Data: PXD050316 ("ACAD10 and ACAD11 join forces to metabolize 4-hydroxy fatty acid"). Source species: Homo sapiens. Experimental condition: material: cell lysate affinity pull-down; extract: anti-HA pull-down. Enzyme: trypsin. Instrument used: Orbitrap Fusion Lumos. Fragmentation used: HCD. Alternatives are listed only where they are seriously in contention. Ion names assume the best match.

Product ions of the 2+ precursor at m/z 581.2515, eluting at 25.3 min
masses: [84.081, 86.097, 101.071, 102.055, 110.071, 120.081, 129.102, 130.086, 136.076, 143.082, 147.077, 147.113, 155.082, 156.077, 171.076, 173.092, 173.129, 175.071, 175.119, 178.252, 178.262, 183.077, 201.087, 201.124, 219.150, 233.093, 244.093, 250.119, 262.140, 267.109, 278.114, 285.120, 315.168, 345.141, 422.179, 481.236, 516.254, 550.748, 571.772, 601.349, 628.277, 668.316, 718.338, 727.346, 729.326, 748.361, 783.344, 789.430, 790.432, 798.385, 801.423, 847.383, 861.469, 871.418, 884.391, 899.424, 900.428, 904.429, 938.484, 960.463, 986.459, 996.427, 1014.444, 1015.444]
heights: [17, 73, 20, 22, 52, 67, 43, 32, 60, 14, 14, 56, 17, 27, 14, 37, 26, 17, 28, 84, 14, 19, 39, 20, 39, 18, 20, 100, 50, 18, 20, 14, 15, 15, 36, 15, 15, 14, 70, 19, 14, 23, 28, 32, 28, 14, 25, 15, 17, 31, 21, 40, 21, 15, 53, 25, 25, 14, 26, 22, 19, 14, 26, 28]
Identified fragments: {"156.08": "y1+ +H", "285.12": "y2+ +E", "422.18": "y3+ +H", "668.32": "y5+ +FV", "783.34": "y6+ +D", "884.39": "y7+ +T", "278.11": "b2+ +NY", "267.11": "y2-H2O+", "250.12": "a2+", "102.06": "immonium E", "110.07": "immonium H", "120.08": "immonium F", "136.08": "immonium Y"}
Best candidate: NYTDFVHEH
Est. probability: 0.85
Elemental formula: C52H68N14O17
Theoretical neutral mass: 1160.4887 Da
Error: -0.2 ppm
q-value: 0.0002
From protein: Isoform 2 of Band 4.1-like protein 5 (EPB41L5, Q9HCM4-2)
Position in protein: 475-483
Stretches of unproven order: N1-Y2, F5-V6